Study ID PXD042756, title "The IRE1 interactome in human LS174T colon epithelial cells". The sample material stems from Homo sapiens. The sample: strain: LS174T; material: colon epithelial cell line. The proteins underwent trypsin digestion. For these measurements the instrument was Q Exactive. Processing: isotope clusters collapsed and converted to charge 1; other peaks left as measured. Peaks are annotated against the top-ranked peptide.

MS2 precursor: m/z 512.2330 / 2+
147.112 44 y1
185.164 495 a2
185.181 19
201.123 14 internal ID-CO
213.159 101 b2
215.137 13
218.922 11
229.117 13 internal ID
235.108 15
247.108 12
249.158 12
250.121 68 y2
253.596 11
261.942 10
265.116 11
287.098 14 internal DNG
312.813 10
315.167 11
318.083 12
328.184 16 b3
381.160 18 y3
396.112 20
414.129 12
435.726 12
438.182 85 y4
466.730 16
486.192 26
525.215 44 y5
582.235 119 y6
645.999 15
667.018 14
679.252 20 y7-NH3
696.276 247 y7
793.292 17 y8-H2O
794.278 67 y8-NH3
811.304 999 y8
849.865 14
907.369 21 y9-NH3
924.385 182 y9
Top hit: VIDNGSGMCK [99%]
Modifications: none
Molecular formula: C40H70N12O15S2
Monoisotopic mass: 1022.4525 Da
Precursor error: -1.0 ppm
Share of listed intensity explained: 90%
Cleavages seen: 9 of 9
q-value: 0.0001